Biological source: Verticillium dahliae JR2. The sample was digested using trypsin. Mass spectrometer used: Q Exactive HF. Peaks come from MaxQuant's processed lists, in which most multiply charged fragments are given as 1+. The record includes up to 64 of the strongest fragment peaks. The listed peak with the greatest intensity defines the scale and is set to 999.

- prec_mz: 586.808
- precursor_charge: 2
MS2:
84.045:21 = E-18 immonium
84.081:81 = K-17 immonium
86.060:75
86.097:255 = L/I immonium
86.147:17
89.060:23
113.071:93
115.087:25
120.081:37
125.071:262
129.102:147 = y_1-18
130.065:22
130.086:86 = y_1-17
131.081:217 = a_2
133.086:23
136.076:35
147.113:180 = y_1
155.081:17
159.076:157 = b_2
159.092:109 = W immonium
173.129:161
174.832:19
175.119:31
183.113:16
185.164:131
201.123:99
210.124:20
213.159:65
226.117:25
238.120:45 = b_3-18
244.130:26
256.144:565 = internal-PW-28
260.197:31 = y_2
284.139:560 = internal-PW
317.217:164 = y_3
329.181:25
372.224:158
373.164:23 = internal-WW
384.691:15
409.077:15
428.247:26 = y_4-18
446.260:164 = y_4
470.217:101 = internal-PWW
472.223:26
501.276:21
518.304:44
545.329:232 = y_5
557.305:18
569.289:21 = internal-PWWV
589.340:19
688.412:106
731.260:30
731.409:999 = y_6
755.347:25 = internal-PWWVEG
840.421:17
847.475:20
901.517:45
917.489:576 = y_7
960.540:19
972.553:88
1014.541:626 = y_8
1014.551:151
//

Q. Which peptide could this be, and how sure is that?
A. GTPWWVEGLK (confident)

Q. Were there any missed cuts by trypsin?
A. No site was missed.

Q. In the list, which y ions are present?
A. y1, y2, y3, y4, y5, y6, y7 and y8.

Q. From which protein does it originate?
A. DUF2264 domain-containing protein (BJF96_g5949, A0AA44WH39), residues 94 to 103; it is shared, with other genes numbering 1.

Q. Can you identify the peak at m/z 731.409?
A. The peak at m/z 731.409 is y_6: the last 6 residues (WVEGLK), charge 1+.